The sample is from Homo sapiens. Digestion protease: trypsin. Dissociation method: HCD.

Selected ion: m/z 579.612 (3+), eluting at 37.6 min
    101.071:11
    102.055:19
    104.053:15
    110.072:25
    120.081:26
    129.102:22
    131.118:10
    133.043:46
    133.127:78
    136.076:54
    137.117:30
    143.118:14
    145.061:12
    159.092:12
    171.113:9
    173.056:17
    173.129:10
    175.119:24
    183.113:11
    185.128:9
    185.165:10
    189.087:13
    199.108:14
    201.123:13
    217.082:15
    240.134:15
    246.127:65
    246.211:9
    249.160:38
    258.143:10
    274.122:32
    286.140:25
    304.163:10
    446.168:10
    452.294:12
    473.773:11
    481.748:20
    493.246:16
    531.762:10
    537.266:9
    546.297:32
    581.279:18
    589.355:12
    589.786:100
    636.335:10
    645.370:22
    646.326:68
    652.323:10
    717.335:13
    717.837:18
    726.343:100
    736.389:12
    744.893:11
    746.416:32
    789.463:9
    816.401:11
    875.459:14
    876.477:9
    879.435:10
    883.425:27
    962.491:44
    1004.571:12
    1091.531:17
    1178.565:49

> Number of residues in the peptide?
Residue count: 15.

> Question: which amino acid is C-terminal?
Arginine, symbol R.

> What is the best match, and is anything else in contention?
1. DGLC(cam)LSESETVNKER: firm

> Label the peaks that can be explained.
- 589.786: y10^2+
- 726.343: y12^2+
- 646.326: y11^2+
- 246.127: internal-LC(cam)-28
- 1178.565: y10
- 133.043: imm C(cam)
- 962.491: y8
- 274.122: internal-LC(cam)
- 546.297: y4
- 746.416: y6
- 286.140: b3
- 175.119: y1
- 645.370: y5
- 481.748: y8^2+
- 102.055: imm E
- 717.837: y12-17^2+
- 1091.531: y9
- 173.056: b2
- 217.082: internal-SE
- 143.118: internal-GL-28
- 875.459: y7
- 189.087: internal-SE-28
- 201.123: internal-LS
- 717.335: b13^2+
- 145.061: a2
- 183.113: internal-LS-18
- 258.143: a3
- 304.163: y2
- 173.129: internal-LS-28
- 446.168: b4
- 537.266: y9-18^2+
- 171.113: internal-GL

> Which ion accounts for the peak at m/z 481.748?
m/z 481.748, ion y8^2+, the last 8 residues (SETVNKER), charge 2+.

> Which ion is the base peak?
The peak at m/z 589.786 comes from y10^2+, that is, the last 10 residues (SESETVNKER), charge 2+.

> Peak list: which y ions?
y1, y2, y4, y5, y6, y7, y8, y9, y10, y11 and y12.

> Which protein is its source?
Ankyrin repeat and LEM domain-containing protein 2 (ANKLE2, Q86XL3), residues 283 to 297.